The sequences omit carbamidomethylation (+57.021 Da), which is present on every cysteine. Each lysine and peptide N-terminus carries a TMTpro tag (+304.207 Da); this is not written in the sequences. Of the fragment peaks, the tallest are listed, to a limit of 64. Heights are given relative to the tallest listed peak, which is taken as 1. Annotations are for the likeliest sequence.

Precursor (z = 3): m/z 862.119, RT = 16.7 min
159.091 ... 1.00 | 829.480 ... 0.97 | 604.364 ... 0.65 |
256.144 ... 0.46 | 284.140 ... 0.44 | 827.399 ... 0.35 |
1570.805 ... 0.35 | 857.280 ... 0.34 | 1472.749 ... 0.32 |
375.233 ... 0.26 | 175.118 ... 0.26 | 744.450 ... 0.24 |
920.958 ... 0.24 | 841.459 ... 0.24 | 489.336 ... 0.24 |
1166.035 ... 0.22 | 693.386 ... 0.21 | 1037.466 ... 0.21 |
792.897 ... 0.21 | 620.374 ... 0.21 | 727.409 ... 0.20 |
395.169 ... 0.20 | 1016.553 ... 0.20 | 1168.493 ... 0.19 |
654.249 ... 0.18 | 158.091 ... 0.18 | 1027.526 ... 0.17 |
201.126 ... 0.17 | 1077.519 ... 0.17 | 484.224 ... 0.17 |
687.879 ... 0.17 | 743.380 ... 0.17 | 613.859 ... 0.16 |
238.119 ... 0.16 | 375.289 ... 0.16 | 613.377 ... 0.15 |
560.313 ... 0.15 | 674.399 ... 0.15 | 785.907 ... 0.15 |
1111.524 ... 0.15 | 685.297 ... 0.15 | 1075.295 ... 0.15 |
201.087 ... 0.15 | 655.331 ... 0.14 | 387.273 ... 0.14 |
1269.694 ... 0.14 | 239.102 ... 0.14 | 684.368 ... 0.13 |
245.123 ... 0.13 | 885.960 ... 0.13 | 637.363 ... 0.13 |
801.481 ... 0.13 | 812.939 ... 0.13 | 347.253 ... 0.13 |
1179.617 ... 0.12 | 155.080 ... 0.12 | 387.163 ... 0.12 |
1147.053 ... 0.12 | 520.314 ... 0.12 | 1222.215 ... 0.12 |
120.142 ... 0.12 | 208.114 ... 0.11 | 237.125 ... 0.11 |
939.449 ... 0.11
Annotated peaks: 158.09 = y1-NH3 | 159.09 = imm. W | 175.12 = y1 | 245.12 = y2-NH3 | 375.23 = y3 | 489.34 = b2 | 560.31 = y5 | 604.36 = b3 | 727.41 = y7-NH3 | 744.45 = y7 | 801.48 = a5 | 829.48 = b5 | 1472.75 = y14
Possible identities: {"ALDPQWPWAEEAAAALANLSR": 0.90}
Mods: only the fixed ones
Theoretical neutral mass: 2583.3406 Da
Explained intensity: 34%
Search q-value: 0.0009
From protein: Protein HGH1 homolog (HGH1, Q9BTY7)
Position in protein: 113-133
Species: Homo sapiens
Stretches of unproven order: A1-L2, P4-Q5, W6-P7, W8-A14, A15-L16, A17-N18, L19-S20

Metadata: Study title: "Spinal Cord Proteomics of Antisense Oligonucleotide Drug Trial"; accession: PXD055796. Species of origin: Homo sapiens. Post-mortem spinal cord tissue from C9orf72 ALS patients treated with the antisense oligonucleotide BIIB078, untreated C9orf72 ALS cases and controls was profiled by global proteomics to assess target engagement and proteome changes. Samples were TMT-multiplexed in two batches, each fractionated offline by high-pH reversed-phase chromatography. Experimental condition: run type: fraction series; material: spinal cord tissue; extract: high-pH reversed-phase peptide fraction; fraction: 05. Proteolysis was carried out with trypsin. Spectra were acquired by HCD fragmentation; the instrument was Orbitrap Astral.